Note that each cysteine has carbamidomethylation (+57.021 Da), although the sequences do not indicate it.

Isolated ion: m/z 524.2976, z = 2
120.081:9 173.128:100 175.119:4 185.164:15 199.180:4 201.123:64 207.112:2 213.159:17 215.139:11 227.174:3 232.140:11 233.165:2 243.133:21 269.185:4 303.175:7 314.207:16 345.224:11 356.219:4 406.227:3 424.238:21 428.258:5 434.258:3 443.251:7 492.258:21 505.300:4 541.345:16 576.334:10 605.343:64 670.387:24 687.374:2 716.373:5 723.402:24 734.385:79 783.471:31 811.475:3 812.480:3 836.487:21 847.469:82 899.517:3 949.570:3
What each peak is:
y1 +R	175.119
y2 +G	232.140
y3 +I	345.224
y4 +M(+15.99)	492.258
y5 +L	605.343
y5++	303.175
y6 +E	734.385
y7 +L	847.469
y7++	424.238
b2 +SL	201.123
b3 +L	314.207
b4 +E	443.251
y4-CH4SO	428.258
y5-CH4SO	541.345
y6-CH4SO	670.387
y6-H2O	716.373
y7-CH4SO	783.471
a2	173.128
int. LL-CO	199.180
int. LE-CO	215.139
int. LL	227.174
int. LE	243.133
int. LLE	356.219
Hits:
1) SLLELM(+15.99)IGR | confident
Mods: oxidation on M6
Calculated mass: 1046.5794 Da
Bonds covered: 7 of 8
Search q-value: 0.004
Neutral mass: 1046.581 Da
Residues the ladder does not order: S1-L2

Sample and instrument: Experimental condition: run type: standard; material: synthetic tryptic peptide pool. Mass spectrometer: Orbitrap Fusion ETD. Fragmentation method: HCD. The sample consists of synthetic peptides.